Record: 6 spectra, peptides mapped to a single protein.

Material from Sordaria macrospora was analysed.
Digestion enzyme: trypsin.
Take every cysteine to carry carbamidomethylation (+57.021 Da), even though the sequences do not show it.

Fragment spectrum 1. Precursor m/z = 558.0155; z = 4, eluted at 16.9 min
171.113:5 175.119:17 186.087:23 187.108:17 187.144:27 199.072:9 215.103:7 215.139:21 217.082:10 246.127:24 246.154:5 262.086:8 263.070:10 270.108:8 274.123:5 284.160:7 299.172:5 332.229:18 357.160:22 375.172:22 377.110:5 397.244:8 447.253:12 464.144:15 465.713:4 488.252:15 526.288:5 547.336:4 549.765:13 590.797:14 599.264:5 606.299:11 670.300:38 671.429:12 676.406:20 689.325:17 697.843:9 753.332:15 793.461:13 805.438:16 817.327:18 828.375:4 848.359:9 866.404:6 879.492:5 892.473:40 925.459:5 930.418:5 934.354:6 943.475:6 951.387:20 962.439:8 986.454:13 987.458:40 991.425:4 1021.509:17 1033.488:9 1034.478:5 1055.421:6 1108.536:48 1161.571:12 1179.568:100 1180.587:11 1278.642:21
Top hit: LTCLSNM(ox)DVASESETKDGKK
Chance of being right: 99%
Annotation: 332.23 -> y3; 447.25 -> y4; 676.41 -> y6; 805.44 -> y7; 892.47 -> y8; 1021.51 -> y9; 1108.54 -> y10; 1179.57 -> y11; 1278.64 -> y12; 215.14 -> b2; 375.17 -> b3; 488.25 -> b4; 689.33 -> b6; 951.39 -> b8; 1161.57 -> y11-H2O; 357.16 -> b3-H2O; 934.35 -> b8-NH3; 986.45 -> b9-CH4SO; 187.14 -> a2; 171.11 -> int. VA; 187.11 -> int. DV-CO; 199.07 -> int. SE-H2O; 215.10 -> int. DV; 217.08 -> int. SE; 246.13 -> int. CL-CO; 262.09 -> int. TC; 263.07 -> int. M(ox)D; 274.12 -> int. CL; 377.11 -> int. NM(ox)D; 464.14 -> int. SNM(ox)D
Another precursor seems to contribute: ANLM(ox)AM(ox)YNR, 2+, precursor 558.25. Ions: 175.12 -> y1; 186.09 -> b2; 299.17 -> b3; 670.30 -> y5; 817.33 -> y6; 930.42 -> y7

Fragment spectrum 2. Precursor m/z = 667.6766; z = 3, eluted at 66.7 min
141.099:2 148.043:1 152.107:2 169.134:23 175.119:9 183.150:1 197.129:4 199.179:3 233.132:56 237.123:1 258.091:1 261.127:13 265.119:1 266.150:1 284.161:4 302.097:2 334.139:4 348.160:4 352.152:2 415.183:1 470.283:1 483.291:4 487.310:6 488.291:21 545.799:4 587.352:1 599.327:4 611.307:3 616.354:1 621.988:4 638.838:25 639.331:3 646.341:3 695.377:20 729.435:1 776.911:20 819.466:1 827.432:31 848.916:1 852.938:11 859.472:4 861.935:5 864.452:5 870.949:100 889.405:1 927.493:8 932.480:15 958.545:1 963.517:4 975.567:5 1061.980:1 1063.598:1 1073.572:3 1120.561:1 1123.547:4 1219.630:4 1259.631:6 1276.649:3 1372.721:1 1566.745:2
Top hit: M(ox)ISTYLGEDVFLEGVRR
Chance of being right: 99%
Annotation: 175.12 -> y1; 487.31 -> y4; 616.35 -> y5; 729.44 -> y6; 975.57 -> y8; 488.29 -> y8(2+); 545.80 -> y9(2+); 1219.63 -> y10; 1276.65 -> y11; 638.84 -> y11(2+); 695.38 -> y12(2+); 776.91 -> y13(2+); 827.43 -> y14(2+); 870.95 -> y15(2+); 927.49 -> y16(2+); 261.13 -> b2; 348.16 -> b3; 470.28 -> y4-NH3; 599.33 -> y5-NH3; 859.47 -> y7-NH3; 958.55 -> y8-NH3; 1073.57 -> y9-NH3; 1259.63 -> y11-NH3; 1372.72 -> y12-NH3; 861.94 -> y15-H2O(2+); 197.13 -> b2-CH4SO; 284.16 -> b3-CH4SO; 233.13 -> a2; 646.34 -> precursor-CH4SO(3+); 237.12 -> int. TY-CO; 265.12 -> int. TY; 302.10 -> int. GED; 334.14 -> int. STY-H2O; 352.15 -> int. STY; 415.18 -> int. LGED

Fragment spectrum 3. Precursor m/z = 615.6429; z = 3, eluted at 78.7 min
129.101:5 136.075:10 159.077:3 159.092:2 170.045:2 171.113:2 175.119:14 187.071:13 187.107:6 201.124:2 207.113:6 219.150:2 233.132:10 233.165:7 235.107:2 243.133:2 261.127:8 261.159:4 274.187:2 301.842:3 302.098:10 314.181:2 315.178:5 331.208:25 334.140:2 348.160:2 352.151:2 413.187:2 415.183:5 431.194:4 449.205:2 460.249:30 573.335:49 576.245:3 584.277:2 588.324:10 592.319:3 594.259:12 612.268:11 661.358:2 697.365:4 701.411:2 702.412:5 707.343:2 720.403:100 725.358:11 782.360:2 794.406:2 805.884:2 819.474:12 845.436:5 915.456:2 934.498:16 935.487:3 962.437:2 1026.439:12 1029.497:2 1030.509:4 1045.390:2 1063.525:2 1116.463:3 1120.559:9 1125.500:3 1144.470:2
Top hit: M(ox)ISTYLGEDVFLEGVR
Chance of being right: 99%
Annotation: 175.12 -> y1; 274.19 -> y2; 331.21 -> y3; 460.25 -> y4; 573.34 -> y5; 720.40 -> y6; 819.47 -> y7; 934.50 -> y8; 1063.53 -> y9; 1120.56 -> y10; 261.13 -> b2; 348.16 -> b3; 449.21 -> b4; 612.27 -> b5; 725.36 -> b6; 1026.44 -> b9; 1125.50 -> b10; 314.18 -> y3-NH3; 431.19 -> b4-H2O; 594.26 -> b5-H2O; 661.36 -> b6-CH4SO; 707.34 -> b6-H2O; 962.44 -> b9-CH4SO; 233.13 -> a2; 584.28 -> a5; 159.08 -> int. GE-CO; 171.11 -> int. LG; 187.07 -> int. GE; 201.12 -> int. IS; 233.17 -> int. FL-CO; 243.13 -> int. LE; 261.16 -> int. FL; 302.10 -> int. GED; 334.14 -> int. STY-H2O; 352.15 -> int. STY; 415.18 -> int. LGED; 136.08 -> immonium Y

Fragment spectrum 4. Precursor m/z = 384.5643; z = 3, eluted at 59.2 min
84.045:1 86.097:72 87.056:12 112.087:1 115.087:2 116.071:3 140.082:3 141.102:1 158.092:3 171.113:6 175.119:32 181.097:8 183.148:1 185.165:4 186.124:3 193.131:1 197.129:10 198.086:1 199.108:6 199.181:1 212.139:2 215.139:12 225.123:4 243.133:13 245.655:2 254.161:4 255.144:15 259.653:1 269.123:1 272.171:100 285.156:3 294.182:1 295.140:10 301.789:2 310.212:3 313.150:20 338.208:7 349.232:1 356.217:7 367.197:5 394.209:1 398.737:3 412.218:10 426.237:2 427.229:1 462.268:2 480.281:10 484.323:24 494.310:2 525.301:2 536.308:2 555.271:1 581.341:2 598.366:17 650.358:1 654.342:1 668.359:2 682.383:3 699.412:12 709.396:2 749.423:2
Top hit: ELLPTNVIPR
Chance of being right: 99%
Annotation: 175.12 -> y1; 272.17 -> y2; 193.13 -> y3(2+); 484.32 -> y4; 598.37 -> y5; 699.41 -> y6; 398.74 -> y7(2+); 243.13 -> b2; 356.22 -> b3; 668.36 -> b6; 158.09 -> y1-NH3; 254.16 -> y2-H2O; 255.14 -> y2-NH3; 581.34 -> y5-NH3; 682.38 -> y6-NH3; 225.12 -> b2-H2O; 338.21 -> b3-H2O; 536.31 -> b5-H2O; 749.42 -> b7-H2O; 215.14 -> a2; 171.11 -> int. PT-CO; 181.10 -> int. PT-H2O; 199.11 -> int. PT; 295.14 -> int. PTN-H2O; 310.21 -> int. VIP; 313.15 -> int. PTN; 412.22 -> int. PTNV; 426.24 -> int. LPTN; 525.30 -> int. PTNVI; 84.05 -> immonium E-H2O; 86.10 -> immonium L/I; 87.06 -> immonium N; 112.09 -> immonium R-NH3

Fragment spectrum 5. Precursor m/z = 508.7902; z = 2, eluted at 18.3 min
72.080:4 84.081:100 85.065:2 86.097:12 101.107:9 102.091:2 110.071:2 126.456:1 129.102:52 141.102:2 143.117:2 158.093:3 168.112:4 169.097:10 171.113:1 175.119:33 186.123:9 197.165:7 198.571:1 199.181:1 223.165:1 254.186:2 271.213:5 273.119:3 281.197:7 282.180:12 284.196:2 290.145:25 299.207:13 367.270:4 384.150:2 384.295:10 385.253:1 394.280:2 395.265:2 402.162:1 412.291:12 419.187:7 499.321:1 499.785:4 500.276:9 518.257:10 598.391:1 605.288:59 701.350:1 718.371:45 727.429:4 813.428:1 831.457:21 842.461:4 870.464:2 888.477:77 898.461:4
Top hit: KGLLSVEDR
Chance of being right: 99%
Annotation: 175.12 -> y1; 290.15 -> y2; 419.19 -> y3; 518.26 -> y4; 605.29 -> y5; 718.37 -> y6; 831.46 -> y7; 888.48 -> y8; 186.12 -> b2; 299.21 -> b3; 412.29 -> b4; 499.32 -> b5; 598.39 -> b6; 727.43 -> b7; 842.46 -> b8; 158.09 -> y1-NH3; 273.12 -> y2-NH3; 402.16 -> y3-NH3; 701.35 -> y6-NH3; 870.46 -> y8-H2O; 168.11 -> b2-H2O; 169.10 -> b2-NH3; 281.20 -> b3-H2O; 282.18 -> b3-NH3; 394.28 -> b4-H2O; 395.27 -> b4-NH3; 101.11 -> a1; 271.21 -> a3; 384.30 -> a4; 499.79 -> precursor-H2O(2+); 500.28 -> precursor-NH3(2+); 143.12 -> int. GL-CO; 171.11 -> int. GL; 284.20 -> int. GLL; 72.08 -> immonium V; 84.08 -> immonium K-NH3; 86.10 -> immonium L/I

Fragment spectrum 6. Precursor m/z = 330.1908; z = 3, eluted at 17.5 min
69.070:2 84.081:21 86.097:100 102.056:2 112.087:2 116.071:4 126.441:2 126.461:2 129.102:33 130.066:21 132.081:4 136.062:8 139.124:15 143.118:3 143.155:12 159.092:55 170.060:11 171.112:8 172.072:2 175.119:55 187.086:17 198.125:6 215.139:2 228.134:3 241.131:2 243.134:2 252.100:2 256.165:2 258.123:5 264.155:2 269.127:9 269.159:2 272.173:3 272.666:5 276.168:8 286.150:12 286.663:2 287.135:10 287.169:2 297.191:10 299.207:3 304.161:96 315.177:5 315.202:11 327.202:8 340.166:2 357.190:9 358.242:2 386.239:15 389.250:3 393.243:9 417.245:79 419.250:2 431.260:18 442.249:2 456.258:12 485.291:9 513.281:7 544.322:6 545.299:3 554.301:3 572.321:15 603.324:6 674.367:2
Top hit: SKVAWIER
Chance of being right: 98%
Annotation: 175.12 -> y1; 304.16 -> y2; 417.25 -> y3; 603.32 -> y4; 674.37 -> y5; 315.20 -> b3; 386.24 -> b4; 572.32 -> b5; 286.66 -> b5(2+); 286.15 -> y2-H2O; 287.14 -> y2-NH3; 198.13 -> b2-H2O; 297.19 -> b3-H2O; 358.24 -> a4; 544.32 -> a5; 143.12 -> int. VA-CO; 171.11 -> int. VA; 215.14 -> int. IE-CO; 243.13 -> int. IE; 258.12 -> int. AW; 299.21 -> int. KVA; 357.19 -> int. VAW; 84.08 -> immonium K-NH3; 86.10 -> immonium L/I; 102.06 -> immonium E; 112.09 -> immonium R-NH3; 159.09 -> immonium W

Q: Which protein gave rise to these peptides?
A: Aminopeptidase (SMACR_00380, A0A8S8ZP02).

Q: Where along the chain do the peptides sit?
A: ELLPTNVIPR (114-123), LTCLSNMDVASESETKDGKK (273-292), MISTYLGEDVFLEGVR (508-523), MISTYLGEDVFLEGVRR (508-524), KGLLSVEDR (660-668), SKVAWIER (949-956).

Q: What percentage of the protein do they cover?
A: The protein has 972 residues and they cover 64 of them (7%).